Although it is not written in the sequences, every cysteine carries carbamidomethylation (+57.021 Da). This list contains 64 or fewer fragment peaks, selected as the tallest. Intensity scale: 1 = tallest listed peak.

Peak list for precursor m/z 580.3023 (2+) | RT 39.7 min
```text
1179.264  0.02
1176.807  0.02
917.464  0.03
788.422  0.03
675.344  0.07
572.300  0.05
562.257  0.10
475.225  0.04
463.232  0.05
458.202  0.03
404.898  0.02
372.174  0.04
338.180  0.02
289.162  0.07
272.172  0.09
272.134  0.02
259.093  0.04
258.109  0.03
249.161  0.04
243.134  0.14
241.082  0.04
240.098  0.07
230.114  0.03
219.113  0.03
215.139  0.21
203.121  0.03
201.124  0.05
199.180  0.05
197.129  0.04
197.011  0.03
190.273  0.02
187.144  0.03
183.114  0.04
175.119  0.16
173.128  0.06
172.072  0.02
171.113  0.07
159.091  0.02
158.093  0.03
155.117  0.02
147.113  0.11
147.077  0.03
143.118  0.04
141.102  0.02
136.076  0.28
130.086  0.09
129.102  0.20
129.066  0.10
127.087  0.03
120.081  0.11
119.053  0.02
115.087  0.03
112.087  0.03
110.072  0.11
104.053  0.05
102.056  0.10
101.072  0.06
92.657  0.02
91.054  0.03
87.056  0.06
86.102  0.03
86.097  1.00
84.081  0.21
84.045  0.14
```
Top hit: IEELLSGENR
Confidence in the match: 0.99
Explained intensity: 52%
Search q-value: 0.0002
From protein: Probable ATP-dependent RNA helicase DDX56 (DDX56, Q9NY93)
Precursor neutral mass: 1158.590 Da
Order not fixed by the main ion series: I1-E2, G7-E8
Explained peaks: 175.119 [y1+], 289.162 [y2+], 475.225 [y4+], 562.257 [y5+], 675.344 [y6+], 338.180 [y6++], 788.422 [y7+], 917.464 [y8+], 243.134 [b2+], 372.174 [b3+], 158.093 [y1-NH3+], 272.134 [y2-NH3+], 458.202 [y4-NH3+], 215.139 [a2+], 173.128 [internal LS-CO], 183.114 [internal LS-H2O], 201.124 [internal LS], 241.082 [internal EE-H2O], 259.093 [internal EE], 84.045 [Imm-E-H2O], 86.097 [Imm-L/I], 87.056 [Imm-N], 102.056 [Imm-E], 112.087 [Imm-R-NH3]

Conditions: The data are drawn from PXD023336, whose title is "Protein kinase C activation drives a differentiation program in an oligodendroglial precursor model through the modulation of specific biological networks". The sample material stems from Homo sapiens. Sample details: strain: MO3.13 oligodendroglial cell line; material: cells; treatment: untreated control; medium: DMEM high glucose with 10% FBS. For digestion, trypsin was used. Acquisition details: instrument Q Exactive, fragmentation HCD.